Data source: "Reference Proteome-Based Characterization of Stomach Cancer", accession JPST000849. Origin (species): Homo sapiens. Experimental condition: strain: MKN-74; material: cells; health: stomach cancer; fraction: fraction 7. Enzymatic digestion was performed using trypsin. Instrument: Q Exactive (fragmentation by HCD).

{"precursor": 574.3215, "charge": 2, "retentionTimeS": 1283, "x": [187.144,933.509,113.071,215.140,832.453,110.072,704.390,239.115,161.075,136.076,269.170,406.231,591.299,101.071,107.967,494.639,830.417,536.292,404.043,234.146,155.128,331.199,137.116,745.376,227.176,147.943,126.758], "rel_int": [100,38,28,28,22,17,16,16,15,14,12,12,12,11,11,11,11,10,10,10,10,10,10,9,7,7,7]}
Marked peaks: 155.128 = y1 +K[+8.0142] | 269.170 = y2 +N | 406.231 = y3 +H | 591.299 = y5 +NA | 704.390 = y6 +L | 832.453 = y8 +GA | 933.509 = y9 +T | 215.140 = b2 +TL | 137.116 = y1-H2O | 187.144 = a2 | 110.072 = immonium H
Peptide candidates:
1. TLTGALNAHNK[+8.0142] (confidence 99%)
Molecular formula: C42[13C]6H82N14[15N]2O16
Share of listed intensity explained: 60%
Backbone bonds with an ion: 7 of 10
From protein: WD repeat-containing protein 11 (WDR11, Q9BZH6)
Protein positions: 14-24
Species: Homo sapiens
Observed mass: 1146.628 Da